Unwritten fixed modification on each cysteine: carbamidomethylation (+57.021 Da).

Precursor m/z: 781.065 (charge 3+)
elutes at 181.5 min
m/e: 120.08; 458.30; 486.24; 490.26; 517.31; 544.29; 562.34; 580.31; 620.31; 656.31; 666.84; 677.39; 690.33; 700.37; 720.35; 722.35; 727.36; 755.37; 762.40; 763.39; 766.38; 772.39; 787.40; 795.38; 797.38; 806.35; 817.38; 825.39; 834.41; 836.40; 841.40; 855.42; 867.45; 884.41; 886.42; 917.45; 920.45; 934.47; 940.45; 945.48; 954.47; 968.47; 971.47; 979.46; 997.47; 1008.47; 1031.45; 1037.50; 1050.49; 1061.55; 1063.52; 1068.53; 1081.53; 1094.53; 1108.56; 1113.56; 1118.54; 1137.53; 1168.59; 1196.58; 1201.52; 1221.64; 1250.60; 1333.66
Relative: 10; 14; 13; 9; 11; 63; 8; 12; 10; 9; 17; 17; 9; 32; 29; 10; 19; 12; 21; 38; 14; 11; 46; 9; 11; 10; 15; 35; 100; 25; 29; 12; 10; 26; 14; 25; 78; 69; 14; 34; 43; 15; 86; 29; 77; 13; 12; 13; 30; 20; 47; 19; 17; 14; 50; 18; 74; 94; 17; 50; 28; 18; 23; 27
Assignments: 120.08 is F immonium | 544.29 is y6 | 580.31 is b5 | 700.37 is y8 | 762.40 is b7-H2O | 772.39 is y16-H2O²⁺ | 787.40 is y9 | 841.40 is b16-NH3²⁺ | 867.45 is b8 | 917.45 is y10-NH3 | 934.47 is y10 | 1063.52 is y11
Match: TDHLISISPSNLEFSGVPGASGR
Probability: 0.90
Modifications: none; Chemical formula: C101H161N29O35; Bond coverage: 7 of 22; Protein's organism: Toxoplasma gondii; Precursor neutral mass: 2340.173 Da; Order taken from the database: T1-I5, S6-S8, P9-L12, G16-V17, P18-R23

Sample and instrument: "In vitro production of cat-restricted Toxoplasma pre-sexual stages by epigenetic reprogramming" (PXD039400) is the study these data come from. The study covers Homo sapiens and Toxoplasma gondii RH. Conditions of this sample: strain: RH AP2XII-1 mAID / AP2XI-2 mAID; material: infected human foreskin fibroblast cells; genotype: AP2XII-1 and AP2XI-2 conditional double knockdown (auxin-inducible degron); treatment: indole-3-acetic acid (AP2 depletion); time: 48 h; medium: DMEM with 10% fetal bovine serum. Proteins were proteolysed with trypsin. The instrument in this experiment was Q Exactive HF.